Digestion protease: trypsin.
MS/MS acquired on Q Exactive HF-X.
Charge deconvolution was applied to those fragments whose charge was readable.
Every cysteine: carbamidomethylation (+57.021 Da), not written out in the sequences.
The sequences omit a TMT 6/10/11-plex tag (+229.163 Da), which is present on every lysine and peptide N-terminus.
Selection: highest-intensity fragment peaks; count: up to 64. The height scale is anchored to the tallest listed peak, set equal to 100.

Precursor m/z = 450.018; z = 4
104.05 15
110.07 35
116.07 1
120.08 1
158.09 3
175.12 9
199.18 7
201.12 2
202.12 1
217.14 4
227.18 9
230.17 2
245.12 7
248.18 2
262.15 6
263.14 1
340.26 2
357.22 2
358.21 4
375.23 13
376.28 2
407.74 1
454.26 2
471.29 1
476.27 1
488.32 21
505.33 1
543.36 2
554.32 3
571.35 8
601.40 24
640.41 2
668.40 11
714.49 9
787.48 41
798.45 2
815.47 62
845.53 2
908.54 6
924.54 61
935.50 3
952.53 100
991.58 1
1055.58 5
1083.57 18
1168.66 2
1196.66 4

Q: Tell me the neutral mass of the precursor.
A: The neutral mass is 1796.043 Da, from (m/z − 1.00728) × 4.

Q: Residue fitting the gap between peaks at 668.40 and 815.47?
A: The difference is 147.07, which corresponds to phenylalanine (F), residue mass 147.07.

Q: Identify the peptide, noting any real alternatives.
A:
1) RGQPFHMLLLLSR, high

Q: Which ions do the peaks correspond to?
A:
ion	m/z
b6	952.53
b5	815.47
a6	924.54
a5	787.48
immonium H	110.07
y5	601.40
y4	488.32
b7	1083.57
immonium M	104.05
y3	375.23
b4	668.40
y1	175.12
y6	714.49
LL internal	227.18
b3	571.35
LL-CO internal	199.18
y2-NH3	245.12
y2	262.15
a7	1055.58
y3-NH3	358.21
b8	1196.66
y1-NH3	158.09
b3-NH3	554.32
b6-NH3	935.50
b5-NH3	798.45
LLL internal	340.26
intact tag	230.17
a8	1168.66
a4	640.41
y7	845.53
a3	543.36
y3-H2O	357.22
LS internal	201.12
immonium F	120.08
y4-NH3	471.29

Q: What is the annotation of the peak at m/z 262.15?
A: The signal at m/z 262.15 corresponds to y2, namely the last 2 residues (SR), charge 1+.

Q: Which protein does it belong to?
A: Protein-glutamine gamma-glutamyltransferase K (TGM1, P22735), residues 143 to 155.